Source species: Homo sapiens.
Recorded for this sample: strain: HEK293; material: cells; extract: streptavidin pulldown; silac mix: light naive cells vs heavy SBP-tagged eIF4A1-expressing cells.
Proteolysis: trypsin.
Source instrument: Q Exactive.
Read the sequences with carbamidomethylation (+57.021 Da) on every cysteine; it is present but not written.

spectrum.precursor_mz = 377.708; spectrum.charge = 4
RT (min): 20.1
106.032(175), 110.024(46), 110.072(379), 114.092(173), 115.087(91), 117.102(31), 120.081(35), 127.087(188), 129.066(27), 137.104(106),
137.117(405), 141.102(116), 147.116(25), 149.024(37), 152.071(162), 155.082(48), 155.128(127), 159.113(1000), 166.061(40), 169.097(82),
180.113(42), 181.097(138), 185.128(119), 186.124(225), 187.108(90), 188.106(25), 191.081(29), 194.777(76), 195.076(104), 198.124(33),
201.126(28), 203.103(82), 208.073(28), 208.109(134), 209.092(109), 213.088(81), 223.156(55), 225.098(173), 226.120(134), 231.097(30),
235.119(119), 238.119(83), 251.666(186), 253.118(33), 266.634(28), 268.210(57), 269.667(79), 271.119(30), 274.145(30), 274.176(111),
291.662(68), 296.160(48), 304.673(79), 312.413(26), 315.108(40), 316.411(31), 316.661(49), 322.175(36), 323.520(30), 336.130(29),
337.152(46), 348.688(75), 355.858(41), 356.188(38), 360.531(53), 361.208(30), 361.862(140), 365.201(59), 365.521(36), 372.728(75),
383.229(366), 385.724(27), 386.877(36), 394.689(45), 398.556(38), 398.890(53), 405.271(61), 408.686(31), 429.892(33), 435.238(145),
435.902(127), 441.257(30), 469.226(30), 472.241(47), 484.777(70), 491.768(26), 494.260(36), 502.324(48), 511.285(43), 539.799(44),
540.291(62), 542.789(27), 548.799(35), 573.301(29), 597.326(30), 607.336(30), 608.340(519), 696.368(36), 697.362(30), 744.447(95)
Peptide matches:
  SVQPQSHK[+8.0142]PQPTR[+10.0083] [99%]
Modifications: a heavy SILAC label on K8 and a heavy SILAC label on R13
Elemental formula: C51[13C]12H104N16[15N]6O20
Calculated monoisotopic mass: 1506.8022 Da
Precursor neutral mass: 1506.803 Da
Order taken from the database: S1-V2, P11-T12
Annotated peaks:
a2	159.113
y5	608.340
imm. H	110.072
y3	383.229
y1	185.128
y6	744.447
b2	187.108
b2-H2O	169.097
y5(2+)	304.673
y6(2+)	372.728
y8(2+)	484.777
y9-NH3(2+)	540.291
y10(3+) M+1	398.890
y5-NH3(2+)	296.160
y9-H2O(2+)	539.799
y4	511.285
y10(3+)	398.556
y4-NH3	494.260
y9(2+)	548.799
y7(2+)	441.257
y10(2+)	597.326
y8(3+)	323.520
internal SHK[+8.0142]	361.208